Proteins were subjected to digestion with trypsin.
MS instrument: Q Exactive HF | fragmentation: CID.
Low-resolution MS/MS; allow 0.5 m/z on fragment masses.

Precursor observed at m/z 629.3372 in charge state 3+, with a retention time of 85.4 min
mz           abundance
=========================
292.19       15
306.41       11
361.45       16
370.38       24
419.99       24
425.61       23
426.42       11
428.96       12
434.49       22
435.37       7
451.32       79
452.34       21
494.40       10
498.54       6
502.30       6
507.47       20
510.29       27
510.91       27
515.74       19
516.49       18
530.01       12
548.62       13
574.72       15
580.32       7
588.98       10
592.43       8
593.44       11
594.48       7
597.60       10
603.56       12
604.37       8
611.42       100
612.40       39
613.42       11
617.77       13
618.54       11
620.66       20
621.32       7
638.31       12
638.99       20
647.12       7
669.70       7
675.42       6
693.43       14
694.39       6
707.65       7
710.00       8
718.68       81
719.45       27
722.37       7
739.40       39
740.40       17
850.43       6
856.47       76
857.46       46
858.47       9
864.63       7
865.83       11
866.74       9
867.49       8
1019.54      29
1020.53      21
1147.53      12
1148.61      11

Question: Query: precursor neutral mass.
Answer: Take the m/z, subtract 1.00728, multiply what remains by 3, and you get 1884.990 Da.

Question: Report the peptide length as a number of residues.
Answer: 10 residues in total.

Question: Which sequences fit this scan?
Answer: [TMTpro]-SLSTYYQQC[Carbamidomethyl]K[TMTpro]
Estimated probability: 99%

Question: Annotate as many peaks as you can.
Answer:
  451.32 y1
  611.42 y2
  306.41 y2^2
  739.40 y3
  370.38 y3^2
  867.49 y4
  515.74 y5^2
  597.60 y6^2
  592.43 b3
  693.43 b4
  856.47 b5
  428.96 b5^2
  1019.54 b6
  510.29 b6^2
  1147.53 b7
  638.31 b8^2
  718.68 b9^2
  722.37 y3-17
  850.43 y4-17
  675.42 b4-18
  452.34 y1 13C
  612.40 y2 13C
  694.39 b4 13C
  740.40 y3 13C
  857.46 b5 13C
  1020.53 b6 13C

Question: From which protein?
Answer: Mitogen-activated protein kinase kinase kinase 7 (MAP3K7, O43318), residues 580 to 589.